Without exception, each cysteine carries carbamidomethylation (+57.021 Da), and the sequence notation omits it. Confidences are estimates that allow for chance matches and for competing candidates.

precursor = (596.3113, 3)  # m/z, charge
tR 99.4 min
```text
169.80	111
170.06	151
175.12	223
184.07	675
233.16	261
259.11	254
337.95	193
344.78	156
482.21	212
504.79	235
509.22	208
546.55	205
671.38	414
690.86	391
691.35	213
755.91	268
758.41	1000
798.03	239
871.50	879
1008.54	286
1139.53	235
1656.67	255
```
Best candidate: [+42.0106]-SFLQNFHISPGQTIR (90%)
Mods: acetylation on the N-terminus; Theoretical neutral mass: 1785.9162 Da; Precursor error: -2.3 ppm; Intensity explained: 46%; Bond coverage: 6 of 14; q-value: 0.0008; Organism: Saccharomyces cerevisiae; Observed mass: 1785.912 Da; Residues whose order the peaks leave open: S1-F2, L3-F6, P10-I14
Peak assignments: 175.12 is y1, 259.11 is b2-H2O, 504.79 is y9^2+, 671.38 is y6, 755.91 is y13^2+, 758.41 is y7, 871.50 is y8

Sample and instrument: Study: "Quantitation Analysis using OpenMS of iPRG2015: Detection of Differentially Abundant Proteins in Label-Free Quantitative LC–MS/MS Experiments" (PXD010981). organism=Saccharomyces cerevisiae. Experimental condition: strain: S288c (ATCC 204508); material: tryptic digest of whole cells with spiked-in protein digests; spike-in mixture: sample 1. The protease used was trypsin. Spectra from Q Exactive, fragmentation method HCD.